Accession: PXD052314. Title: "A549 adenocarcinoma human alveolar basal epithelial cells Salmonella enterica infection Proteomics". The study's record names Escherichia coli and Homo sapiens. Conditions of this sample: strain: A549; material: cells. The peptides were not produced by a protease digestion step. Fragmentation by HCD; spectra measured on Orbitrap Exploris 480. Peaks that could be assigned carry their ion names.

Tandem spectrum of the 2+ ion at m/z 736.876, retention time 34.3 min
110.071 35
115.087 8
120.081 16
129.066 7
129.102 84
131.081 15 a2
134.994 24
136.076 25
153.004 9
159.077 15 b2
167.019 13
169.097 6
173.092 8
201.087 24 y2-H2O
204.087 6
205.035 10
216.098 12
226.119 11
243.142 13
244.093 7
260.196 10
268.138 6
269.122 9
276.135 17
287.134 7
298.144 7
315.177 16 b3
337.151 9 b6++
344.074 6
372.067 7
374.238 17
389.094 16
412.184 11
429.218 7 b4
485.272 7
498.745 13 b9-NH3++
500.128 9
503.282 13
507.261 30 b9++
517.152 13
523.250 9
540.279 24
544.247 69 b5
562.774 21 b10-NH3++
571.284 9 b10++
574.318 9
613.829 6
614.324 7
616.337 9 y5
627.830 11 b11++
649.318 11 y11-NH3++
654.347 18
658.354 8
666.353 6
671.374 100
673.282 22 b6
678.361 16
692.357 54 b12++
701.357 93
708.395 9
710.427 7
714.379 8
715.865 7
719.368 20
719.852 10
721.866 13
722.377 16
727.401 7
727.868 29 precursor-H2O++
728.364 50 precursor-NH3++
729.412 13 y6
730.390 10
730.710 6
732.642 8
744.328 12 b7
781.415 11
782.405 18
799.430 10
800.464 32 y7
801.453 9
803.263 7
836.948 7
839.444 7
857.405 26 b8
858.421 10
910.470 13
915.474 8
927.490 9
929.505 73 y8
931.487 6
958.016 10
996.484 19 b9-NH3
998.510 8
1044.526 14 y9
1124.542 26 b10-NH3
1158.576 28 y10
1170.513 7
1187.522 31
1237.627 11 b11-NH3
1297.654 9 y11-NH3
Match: SARNDEALRQLEA
Confidence: 0.99
Also possible: none
Calculated monoisotopic mass: 1471.7379 Da; From protein: Sepiapterin reductase (SPR, P35270); Protein positions: 40-52; Neutral mass: 1471.737 Da; Residues whose order the peaks leave open: S1-A2